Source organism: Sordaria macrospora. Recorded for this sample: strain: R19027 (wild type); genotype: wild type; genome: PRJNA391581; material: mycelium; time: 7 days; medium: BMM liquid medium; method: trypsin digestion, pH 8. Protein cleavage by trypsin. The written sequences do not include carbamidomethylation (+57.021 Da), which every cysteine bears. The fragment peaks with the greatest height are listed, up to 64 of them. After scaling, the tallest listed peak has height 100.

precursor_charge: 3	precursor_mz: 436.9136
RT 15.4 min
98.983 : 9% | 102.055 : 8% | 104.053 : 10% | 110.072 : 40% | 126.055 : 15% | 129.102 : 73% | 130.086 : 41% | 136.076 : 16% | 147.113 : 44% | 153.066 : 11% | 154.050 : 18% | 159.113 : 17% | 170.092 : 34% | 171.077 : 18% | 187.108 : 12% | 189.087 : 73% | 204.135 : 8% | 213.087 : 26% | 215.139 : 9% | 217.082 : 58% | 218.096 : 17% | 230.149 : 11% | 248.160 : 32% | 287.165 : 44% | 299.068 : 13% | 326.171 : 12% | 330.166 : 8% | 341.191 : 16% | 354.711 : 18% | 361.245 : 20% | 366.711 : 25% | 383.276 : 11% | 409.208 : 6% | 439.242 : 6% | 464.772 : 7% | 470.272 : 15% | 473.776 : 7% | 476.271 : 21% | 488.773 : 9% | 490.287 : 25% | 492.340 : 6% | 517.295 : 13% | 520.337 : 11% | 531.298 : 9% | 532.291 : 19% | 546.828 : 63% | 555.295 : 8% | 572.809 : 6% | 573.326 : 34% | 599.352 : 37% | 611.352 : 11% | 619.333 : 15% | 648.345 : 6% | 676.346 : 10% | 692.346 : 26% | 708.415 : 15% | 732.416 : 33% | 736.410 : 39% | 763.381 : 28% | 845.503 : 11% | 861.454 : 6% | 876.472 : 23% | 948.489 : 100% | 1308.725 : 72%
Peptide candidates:
1. SEILRHPDITK 99%
Mods: none
Mass error: -0.6 ppm
Explained intensity: 65%
Backbone bonds with an ion: 9 of 10
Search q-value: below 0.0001
From protein: NmrA-like domain-containing protein (SMACR_07474, A0A8S8ZJ84)
Precursor neutral mass: 1307.719 Da
Order taken from the database: L4-R5
Fragment assignments:
  948.489 b8
  129.102 y1-H2O
  189.087 a2
  1308.725 p
  546.828 y9++
  217.082 b2
  287.165 y5++
  147.113 y1
  130.086 y1-NH3
  110.072 imm(H)
  736.410 b6
  599.352 b5
  573.326 y5
  248.160 y2
  213.087 internal-PD
  490.287 y8++
  476.271 y4
  361.245 y3
  708.415 a6
  326.171 internal-PDI
  611.352 y10++
  520.337 internal-ILRH
  230.149 y2-H2O
  383.276 internal-ILR
  215.139 internal-IT
  330.166 b3
  102.055 imm(E)
  572.809 b10-H2O++